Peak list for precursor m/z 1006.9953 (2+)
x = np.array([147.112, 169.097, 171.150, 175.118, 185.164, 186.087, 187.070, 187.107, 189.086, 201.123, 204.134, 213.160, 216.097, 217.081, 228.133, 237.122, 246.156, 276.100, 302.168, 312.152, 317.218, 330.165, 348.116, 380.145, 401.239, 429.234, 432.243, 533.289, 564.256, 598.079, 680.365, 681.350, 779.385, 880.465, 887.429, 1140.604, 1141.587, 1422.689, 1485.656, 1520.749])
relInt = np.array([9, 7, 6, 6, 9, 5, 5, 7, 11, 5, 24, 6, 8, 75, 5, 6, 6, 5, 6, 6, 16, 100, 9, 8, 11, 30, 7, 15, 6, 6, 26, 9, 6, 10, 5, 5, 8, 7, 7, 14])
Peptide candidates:
1. SELVVDSQM(+15.99)QSIFTDIGK [confident]
Monoisotopic mass: 2011.9772 Da | Error: -0.6 ppm | Species: Homo sapiens | Observed mass: 2011.976 Da | Stretches of unproven order: S1-E2, V5-Q10, S11-I12
Peak labels:
- y_1, 147.112
- y_2, 204.134
- y_3, 317.218
- y_4, 432.243
- y_5, 533.289
- y_6, 680.365
- y_8, 880.465
- b_2, 217.081
- b_3, 330.165
- b_4, 429.234
- y_2-NH3, 187.107
- y_14-CH4SO, 1520.749
- b_3-H2O, 312.152
- a_2, 189.086
- a_3, 302.168
- a_4, 401.239
- internal LV-CO, 185.164
- internal SI, 201.123
- internal LV, 213.160
- internal SQ, 216.097
- internal QM(+15.99), 276.100

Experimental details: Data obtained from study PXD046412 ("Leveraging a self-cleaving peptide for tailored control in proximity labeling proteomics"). This one is from Homo sapiens. Sample details: material: cells; extract: streptavidin pull-down of biotinylated proteins. Protease used: trypsin. Analysis was carried out on Q Exactive HF. Note that fragments of known charge are reported as if singly charged.